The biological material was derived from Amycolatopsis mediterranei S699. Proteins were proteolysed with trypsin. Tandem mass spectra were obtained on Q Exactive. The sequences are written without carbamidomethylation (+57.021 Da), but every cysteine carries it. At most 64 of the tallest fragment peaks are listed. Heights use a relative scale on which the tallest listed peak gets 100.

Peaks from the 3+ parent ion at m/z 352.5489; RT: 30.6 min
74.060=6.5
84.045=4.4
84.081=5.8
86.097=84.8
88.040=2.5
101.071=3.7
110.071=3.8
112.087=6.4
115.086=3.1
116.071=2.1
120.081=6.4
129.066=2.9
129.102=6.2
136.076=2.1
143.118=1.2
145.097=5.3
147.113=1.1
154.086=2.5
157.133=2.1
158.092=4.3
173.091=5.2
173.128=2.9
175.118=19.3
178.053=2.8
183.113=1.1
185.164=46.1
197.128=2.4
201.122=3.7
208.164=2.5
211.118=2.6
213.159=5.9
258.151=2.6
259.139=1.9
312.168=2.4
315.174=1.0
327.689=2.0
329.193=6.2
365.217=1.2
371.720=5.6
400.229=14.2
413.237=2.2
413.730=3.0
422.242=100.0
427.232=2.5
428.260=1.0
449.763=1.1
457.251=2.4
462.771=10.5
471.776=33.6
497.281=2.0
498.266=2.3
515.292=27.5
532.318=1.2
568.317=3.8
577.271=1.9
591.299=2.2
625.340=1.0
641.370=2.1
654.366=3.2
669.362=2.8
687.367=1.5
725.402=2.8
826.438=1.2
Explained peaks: 175.118 is y1 +R, 515.292 is y5, 258.151 is y5++, 371.720 is y7++ +AR, 422.242 is y8++ +T, 471.776 is y9++ +V, 213.159 is b2 +LV, 158.092 is y1-NH3, 259.139 is y2-NH3, 329.193 is y3-H2O, 400.229 is y4-H2O, 497.281 is y5-H2O, 498.266 is y5-NH3, 654.366 is y6-NH3, 327.689 is y6-NH3++, 725.402 is y7-NH3, 413.237 is y8-H2O++, 413.730 is y8-NH3++, 462.771 is y9-H2O++, 185.164 is a2, 145.097 is internal TA-CO, 173.091 is internal TA, 173.128 is internal VT-CO, 183.113 is internal VT-H2O, 201.122 is internal VT, 428.260 is internal VTAR, 74.060 is immonium T, 86.097 is immonium L/I, 112.087 is immonium R-NH3
ID: LVTARPAATR
Certainty: high
Modifications: none
Elemental formula: C45H82N16O13
Precursor error: +0.1 ppm
Intensity explained: 82%
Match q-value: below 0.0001
Measured neutral mass: 1054.625 Da
Stretches of unproven order: A4-R5, P6-T9